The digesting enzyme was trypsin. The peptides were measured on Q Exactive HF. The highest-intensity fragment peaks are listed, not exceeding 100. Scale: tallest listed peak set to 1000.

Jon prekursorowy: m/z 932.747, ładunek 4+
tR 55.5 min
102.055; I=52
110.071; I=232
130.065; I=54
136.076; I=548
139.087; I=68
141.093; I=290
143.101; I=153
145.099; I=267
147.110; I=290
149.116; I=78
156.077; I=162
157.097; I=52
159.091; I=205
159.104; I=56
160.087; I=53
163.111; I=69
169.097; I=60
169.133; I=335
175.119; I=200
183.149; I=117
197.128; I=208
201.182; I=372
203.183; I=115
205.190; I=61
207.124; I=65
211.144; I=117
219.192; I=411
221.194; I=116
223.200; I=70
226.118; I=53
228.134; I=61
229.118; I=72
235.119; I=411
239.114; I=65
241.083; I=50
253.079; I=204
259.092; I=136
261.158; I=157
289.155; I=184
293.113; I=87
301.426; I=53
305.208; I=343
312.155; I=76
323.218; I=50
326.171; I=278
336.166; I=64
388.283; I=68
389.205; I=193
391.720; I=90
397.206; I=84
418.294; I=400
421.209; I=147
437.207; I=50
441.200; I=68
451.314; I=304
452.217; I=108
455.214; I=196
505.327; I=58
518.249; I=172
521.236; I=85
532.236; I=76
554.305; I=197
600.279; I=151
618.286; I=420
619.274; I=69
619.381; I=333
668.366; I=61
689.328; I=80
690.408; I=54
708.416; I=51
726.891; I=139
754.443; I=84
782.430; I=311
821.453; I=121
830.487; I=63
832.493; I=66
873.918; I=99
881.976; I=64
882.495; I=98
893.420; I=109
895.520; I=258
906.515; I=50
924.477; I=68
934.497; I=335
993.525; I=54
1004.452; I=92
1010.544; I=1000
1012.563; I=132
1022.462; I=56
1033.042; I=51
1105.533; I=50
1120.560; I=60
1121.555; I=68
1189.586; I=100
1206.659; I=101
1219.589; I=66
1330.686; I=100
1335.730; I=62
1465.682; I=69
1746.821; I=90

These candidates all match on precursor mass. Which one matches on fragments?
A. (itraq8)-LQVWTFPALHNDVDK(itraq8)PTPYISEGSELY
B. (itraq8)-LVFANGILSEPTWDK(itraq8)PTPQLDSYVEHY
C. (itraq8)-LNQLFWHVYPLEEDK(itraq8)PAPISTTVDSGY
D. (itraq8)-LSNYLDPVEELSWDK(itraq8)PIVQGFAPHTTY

D, namely (itraq8)-LSNYLDPVEELSWDK(itraq8)PIVQGFAPHTTY.

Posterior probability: 0.99
Peak identities: 102.055 immonium E; 110.071 immonium H; 136.076 immonium Y; 159.091 immonium W; 312.155 internal DPV; 326.171 internal LDP; 336.166 y6-H2O^2+; 418.294 b1; 441.200 internal DPVE; 455.214 internal PVEE; 505.327 b2; 521.236 y4; 600.279 y5-H2O; 618.286 y5; 619.381 b3; 689.328 y6; 754.443 a4; 782.430 b4; 881.976 y13^2+; 893.420 y8; 895.520 b5; 993.525 b6-NH3; 1004.452 y9-NH3; 1010.544 b6; 1120.560 y10; 1121.555 y10 isotope; 1206.659 b8; 1330.686 y12; 1335.730 b9